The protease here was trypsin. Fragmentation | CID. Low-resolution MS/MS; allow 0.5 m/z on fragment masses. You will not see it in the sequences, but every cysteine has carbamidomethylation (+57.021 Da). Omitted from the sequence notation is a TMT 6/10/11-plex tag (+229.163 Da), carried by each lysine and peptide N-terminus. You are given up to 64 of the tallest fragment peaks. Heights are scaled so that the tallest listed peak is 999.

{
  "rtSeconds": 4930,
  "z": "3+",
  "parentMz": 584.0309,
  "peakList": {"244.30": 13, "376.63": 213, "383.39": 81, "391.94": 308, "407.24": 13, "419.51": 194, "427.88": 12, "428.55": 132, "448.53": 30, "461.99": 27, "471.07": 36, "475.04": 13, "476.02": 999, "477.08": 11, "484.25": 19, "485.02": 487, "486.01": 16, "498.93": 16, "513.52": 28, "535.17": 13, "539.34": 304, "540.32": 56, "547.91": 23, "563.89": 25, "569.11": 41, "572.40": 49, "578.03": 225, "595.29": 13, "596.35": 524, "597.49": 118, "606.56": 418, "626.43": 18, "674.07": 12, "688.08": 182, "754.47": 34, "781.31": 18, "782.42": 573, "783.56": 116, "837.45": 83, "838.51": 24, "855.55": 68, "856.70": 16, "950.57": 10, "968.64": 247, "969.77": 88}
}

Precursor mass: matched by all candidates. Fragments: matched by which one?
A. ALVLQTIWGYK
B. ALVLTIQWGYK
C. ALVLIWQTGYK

Selected: A, ALVLQTIWGYK. Tally of matched b and y ions: 12 for A, 8 for B and 5 for C.

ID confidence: 0.99
Peak assignments: 391.94 -> y4++; 419.51 -> b6-H2O++; 428.55 -> b6++; 448.53 -> y5++; 476.02 -> b7-H2O++; 485.02 -> b7++; 513.52 -> b3; 539.34 -> y2; 540.32 -> y2 isotope; 596.35 -> y3; 597.49 -> y3 isotope; 606.56 -> b9++; 626.43 -> b4; 688.08 -> b10++; 754.47 -> b5; 782.42 -> y4; 783.56 -> y4 isotope; 837.45 -> b6-H2O; 855.55 -> b6; 856.70 -> b6 isotope; 968.64 -> b7; 969.77 -> b7 isotope